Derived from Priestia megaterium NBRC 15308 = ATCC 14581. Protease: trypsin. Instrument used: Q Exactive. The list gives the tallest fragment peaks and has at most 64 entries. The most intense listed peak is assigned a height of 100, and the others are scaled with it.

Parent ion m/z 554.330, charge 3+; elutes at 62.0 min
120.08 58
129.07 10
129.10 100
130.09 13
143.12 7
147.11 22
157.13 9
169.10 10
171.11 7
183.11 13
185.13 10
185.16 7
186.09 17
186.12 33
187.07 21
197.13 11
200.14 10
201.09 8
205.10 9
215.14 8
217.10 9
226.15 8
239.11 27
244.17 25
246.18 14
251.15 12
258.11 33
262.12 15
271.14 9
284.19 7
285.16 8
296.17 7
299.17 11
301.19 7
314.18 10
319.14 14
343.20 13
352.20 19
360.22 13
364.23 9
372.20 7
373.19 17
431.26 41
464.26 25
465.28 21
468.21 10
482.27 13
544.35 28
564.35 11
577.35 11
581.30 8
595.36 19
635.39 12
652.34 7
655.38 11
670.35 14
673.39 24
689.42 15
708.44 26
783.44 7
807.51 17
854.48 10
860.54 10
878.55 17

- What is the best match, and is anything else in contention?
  {"GKQVGEALAVLLHTPK": "99%"}

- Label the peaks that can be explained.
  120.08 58 unassigned
129.07 10 unassigned
129.10 100 y1-H2O
130.09 13 y1-NH3
143.12 7 unassigned
147.11 22 y1
157.13 9 unassigned
169.10 10 b2-NH3
171.11 7 unassigned
183.11 13 unassigned
185.13 10 unassigned
185.16 7 unassigned
186.09 17 unassigned
186.12 33 b2
187.07 21 unassigned
197.13 11 unassigned
200.14 10 unassigned
201.09 8 unassigned
205.10 9 unassigned
215.14 8 unassigned
217.10 9 unassigned
226.15 8 y2-H2O
239.11 27 unassigned
244.17 25 y2
246.18 14 unassigned
251.15 12 unassigned
258.11 33 int GEA
262.12 15 unassigned
271.14 9 unassigned
284.19 7 int LAV
285.16 8 int QVG
296.17 7 b3-H2O
299.17 11 unassigned
301.19 7 unassigned
314.18 10 b3
319.14 14 unassigned
343.20 13 unassigned
352.20 19 int LHT
360.22 13 unassigned
364.23 9 int LLH
372.20 7 unassigned
373.19 17 unassigned
431.26 41 y8-NH3²⁺
464.26 25 y4-H2O
465.28 21 int LLHT
468.21 10 unassigned
482.27 13 y4
544.35 28 unassigned
564.35 11 unassigned
577.35 11 y5-H2O
581.30 8 unassigned
595.36 19 y5
635.39 12 unassigned
652.34 7 b7-H2O
655.38 11 unassigned
670.35 14 b7
673.39 24 unassigned
689.42 15 unassigned
708.44 26 y6
783.44 7 b8
807.51 17 y7
854.48 10 b9
860.54 10 y8-H2O
878.55 17 y8
Another precursor seems to contribute: FNGVLTDNGAEIANVK/3 at m/z 554.62, with y2 246.18, b2 262.12, b3 319.14, y3 360.22, y5 544.35, y6 673.39